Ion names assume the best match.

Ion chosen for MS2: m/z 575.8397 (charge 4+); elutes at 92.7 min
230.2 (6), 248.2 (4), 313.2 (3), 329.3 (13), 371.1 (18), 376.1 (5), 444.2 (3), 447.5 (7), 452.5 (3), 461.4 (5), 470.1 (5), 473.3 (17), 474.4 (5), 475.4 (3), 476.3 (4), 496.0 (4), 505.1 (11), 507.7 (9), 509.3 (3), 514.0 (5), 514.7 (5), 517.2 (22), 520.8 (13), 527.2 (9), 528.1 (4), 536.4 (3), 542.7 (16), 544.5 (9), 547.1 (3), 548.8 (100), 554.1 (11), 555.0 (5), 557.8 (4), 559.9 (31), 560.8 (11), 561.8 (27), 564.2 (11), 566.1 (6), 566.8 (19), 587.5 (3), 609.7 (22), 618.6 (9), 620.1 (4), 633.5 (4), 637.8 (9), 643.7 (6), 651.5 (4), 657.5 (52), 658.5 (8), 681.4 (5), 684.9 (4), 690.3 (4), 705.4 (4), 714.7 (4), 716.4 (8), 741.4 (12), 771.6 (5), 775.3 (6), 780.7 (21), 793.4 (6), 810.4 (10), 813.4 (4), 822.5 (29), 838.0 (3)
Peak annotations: {"329.3": "y4++", "371.1": "b4++", "376.1": "y1+", "520.8": "y10+++", "527.2": "b2+", "548.8": "b10+++", "637.8": "y7++", "657.5": "y4+", "658.5": "y4+ M+1", "741.4": "b4+", "780.7": "y10++", "810.4": "a5+", "822.5": "b10++"}
What it could be:
1. (+229.16)-HC(+57.02)VDPTSFLK(+229.16)PIAK(+229.16), 99%
Mods: a TMT 6/10/11-plex tag on the N-terminus, carbamidomethylation on C2, a TMT 6/10/11-plex tag on K10 and a TMT 6/10/11-plex tag on K14 | Molecular formula: C97[13C]12H177N22[15N]3O26S | Error: -1.5 ppm | Matched intensity: 44% | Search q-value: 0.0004 | Protein match: Small subunit processome component 20 homolog (UTP20, O75691) | Location: 1383-1396 | Taxon: Homo sapiens | Neutral mass: 2299.330 Da | Residues the ladder does not order: H1-C2, V3-D4, P5-S7, F8-K10, P11-A13

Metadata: Source species: Homo sapiens. Conditions of this sample: fraction: 5. Enzyme used for proteolysis: trypsin. For these measurements the instrument was Orbitrap Fusion Lumos and fragmentation was done by CID. MS2 resolution: low (0.5 m/z tolerance).